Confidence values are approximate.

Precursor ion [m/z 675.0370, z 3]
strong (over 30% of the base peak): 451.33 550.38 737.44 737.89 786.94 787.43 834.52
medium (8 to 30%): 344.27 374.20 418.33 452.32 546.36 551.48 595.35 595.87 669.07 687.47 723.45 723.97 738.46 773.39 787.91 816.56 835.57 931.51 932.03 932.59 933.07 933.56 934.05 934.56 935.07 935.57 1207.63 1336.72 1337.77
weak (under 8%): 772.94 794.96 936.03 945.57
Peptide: (tmtpro)-LQQC(cam)PFEEHVK(tmtpro)
Probability correct: 0.99
Alternatives: none found
Formula: C78[13C]14H145N19[15N]4O25S
Mass error: +1.9 ppm
Bonds covered: 9 of 10
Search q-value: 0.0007
Measured neutral mass: 2022.089 Da
Residues whose order the peaks leave open: Q3-C4
Identified fragments:
344.27	y3²⁺
418.33	b1
451.33	y1
452.32	y1 13C
546.36	b2
550.38	y2
551.48	y2 13C
595.35	y7²⁺ or b7-H2O²⁺
687.47	y3
737.44	b9²⁺
786.94	b10²⁺
816.56	y4
834.52	b4
835.57	b4 13C
931.51	b5
945.57	y5
1207.63	b7
1336.72	b8
1337.77	b8 13C

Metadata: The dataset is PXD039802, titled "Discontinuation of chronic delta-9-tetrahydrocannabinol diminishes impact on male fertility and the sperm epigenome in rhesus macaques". Species of origin: Macaca mulatta. Conditions of this sample: run type: fraction series; material: seminal fluid; mixed conditions: pre-THC, moderate THC, heavy THC and post-discontinuation samples plus pooled reference. The proteins underwent trypsin digestion. Run on Orbitrap Fusion. The fragment scans are low resolution (about ±0.5 m/z).